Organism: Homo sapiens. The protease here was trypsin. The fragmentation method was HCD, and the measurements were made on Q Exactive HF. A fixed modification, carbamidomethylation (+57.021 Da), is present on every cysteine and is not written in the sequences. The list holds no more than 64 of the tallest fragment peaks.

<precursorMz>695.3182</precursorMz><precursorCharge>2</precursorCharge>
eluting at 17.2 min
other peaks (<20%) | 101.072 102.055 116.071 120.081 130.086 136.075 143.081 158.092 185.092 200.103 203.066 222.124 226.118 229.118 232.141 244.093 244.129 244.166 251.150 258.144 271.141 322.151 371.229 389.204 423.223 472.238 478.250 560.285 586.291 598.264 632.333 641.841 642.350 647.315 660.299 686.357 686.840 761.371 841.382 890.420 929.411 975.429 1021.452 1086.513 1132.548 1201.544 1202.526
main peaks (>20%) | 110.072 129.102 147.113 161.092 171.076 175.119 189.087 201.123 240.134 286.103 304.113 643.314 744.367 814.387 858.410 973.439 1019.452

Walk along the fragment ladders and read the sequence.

Neutral precursor mass: 1388.622 Da, from m/z 695.3182 at charge 2+.

y series read C-terminus first; origin at water plus a proton (19.018):
y1 147.113: +128.095 = K
y3 423.223: +276.110 = possibly E + F (order not shown)
y4 560.285: +137.062 = H
y5 647.315: +87.030 = S
y6 744.367: +97.052 = P
y7 858.410: +114.043 = N
y8 973.439: +115.029 = D
y9 1086.513: +113.074 = L/I
y10 1201.544: +115.031 = D
What is left from the last y ion to MH+: 188.09 = possibly S + T (order not shown)

The b series goes from the N-terminus, and its starting value is a proton (1.007):
b2 189.087: +188.080 = possibly G + M, or S + T (order not shown)
b3 304.113: +115.026 = D

These singly charged ions give only part of the sequence: {188.080}DLDNPSH{276.110}K. Each L may be isoleucine.

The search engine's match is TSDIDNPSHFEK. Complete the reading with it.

- TS: calculated 188.080, observed 188.080
- FE: calculated 276.111, observed 276.110
Total: 1388.621 Da calculated, 1388.622 Da from the precursor.

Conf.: 0.99
Matched peaks:
ion	m/z
y1-H2O	129.102
b3	304.113
y6	744.367
b3-H2O	286.103
y8	973.439
H immonium	110.072
internal DI-CO	201.123
a2	161.092
y1	147.113
b2	189.087
b2-H2O	171.076
y7	858.410
y4	560.285
y1-NH3	130.086
y3	423.223
y10	1201.544
internal DI	229.118
y2-H2O	258.144
y9	1086.513
internal PSHFE	598.264
E immonium	102.055
internal PS	185.092
F immonium	120.081
y7-NH3	841.382
y5	647.315
internal PSH	322.151
internal SD	203.066